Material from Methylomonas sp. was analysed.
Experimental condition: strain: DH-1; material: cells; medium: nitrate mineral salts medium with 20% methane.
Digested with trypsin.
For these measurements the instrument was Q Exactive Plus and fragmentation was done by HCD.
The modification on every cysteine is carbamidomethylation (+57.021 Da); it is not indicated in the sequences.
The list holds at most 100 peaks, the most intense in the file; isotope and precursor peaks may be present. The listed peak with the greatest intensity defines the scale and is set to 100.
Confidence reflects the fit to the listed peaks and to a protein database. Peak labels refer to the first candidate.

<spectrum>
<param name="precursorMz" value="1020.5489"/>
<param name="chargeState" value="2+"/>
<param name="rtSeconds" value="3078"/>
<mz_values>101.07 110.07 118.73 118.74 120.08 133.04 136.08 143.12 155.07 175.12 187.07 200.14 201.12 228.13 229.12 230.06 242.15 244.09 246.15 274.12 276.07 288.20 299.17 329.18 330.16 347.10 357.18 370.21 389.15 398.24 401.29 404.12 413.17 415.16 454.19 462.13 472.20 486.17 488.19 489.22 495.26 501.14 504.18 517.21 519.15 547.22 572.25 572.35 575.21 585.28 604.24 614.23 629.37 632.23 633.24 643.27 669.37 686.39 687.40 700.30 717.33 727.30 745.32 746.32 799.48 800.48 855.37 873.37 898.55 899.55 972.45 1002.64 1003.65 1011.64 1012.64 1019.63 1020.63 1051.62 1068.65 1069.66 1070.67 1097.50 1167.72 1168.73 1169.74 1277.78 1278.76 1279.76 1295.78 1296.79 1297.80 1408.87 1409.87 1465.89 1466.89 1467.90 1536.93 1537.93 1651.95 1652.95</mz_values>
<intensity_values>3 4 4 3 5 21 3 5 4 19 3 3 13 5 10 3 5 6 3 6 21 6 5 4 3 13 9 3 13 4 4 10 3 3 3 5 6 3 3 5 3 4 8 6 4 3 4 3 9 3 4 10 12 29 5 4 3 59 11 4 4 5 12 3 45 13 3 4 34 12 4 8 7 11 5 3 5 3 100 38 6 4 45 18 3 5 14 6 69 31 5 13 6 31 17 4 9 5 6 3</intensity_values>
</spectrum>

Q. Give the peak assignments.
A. 175.12 = y1; 288.20 = y2; 401.29 = y3; 572.35 = y5; 629.37 = y6; 686.39 = y7; 799.48 = y8; 898.55 = y9; 1011.64 = y10; 1068.65 = y11; 1167.72 = y12; 1295.78 = y13; 1408.87 = y14; 1465.89 = y15; 1536.93 = y16; 1651.95 = y17; 229.12 = b2; 389.15 = b3; 504.18 = b4; 575.21 = b5; 632.23 = b6; 745.32 = b7; 873.37 = b8; 972.45 = b9; 669.37 = y7-NH3; 1051.62 = y11-NH3; 1278.76 = y13-NH3; 486.17 = b4-H2O; 614.23 = b6-H2O; 727.30 = b7-H2O; 855.37 = b8-H2O; 201.12 = a2; 547.22 = a5; 604.24 = a6; 717.33 = a7; 187.07 = DA internal; 200.14 = QV-CO internal; 228.13 = QV internal; 242.15 = IQ internal; 244.09 = DAG internal; 274.12 = LC internal; 276.07 = CD internal; 299.17 = GIQ internal; 347.10 = CDA internal; 357.18 = DAGI internal; 370.21 = AGIQ internal; 398.24 = GIQV internal; 404.12 = CDAG internal; 101.07 = immonium Q; 133.04 = immonium C(cam); 633.24 = b6 M+1; 687.40 = y7 M+1; 746.32 = b7 M+1; 800.48 = y8 M+1; 899.55 = y9 M+1; 1012.64 = y10 M+1; 1069.66 = y11 M+1; 1070.67 = y11 M+2; 1168.73 = y12 M+1; 1169.74 = y12 M+2; 1279.76 = y13-NH3 M+1; 1296.79 = y13 M+1; 1297.80 = y13 M+2; 1409.87 = y14 M+1; 1466.89 = y15 M+1; 1467.90 = y15 M+2; 1537.93 = y16 M+1; 1652.95 = y17 M+1

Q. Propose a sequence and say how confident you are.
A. DLCDAGIQVGLVIGGGNILR (very high)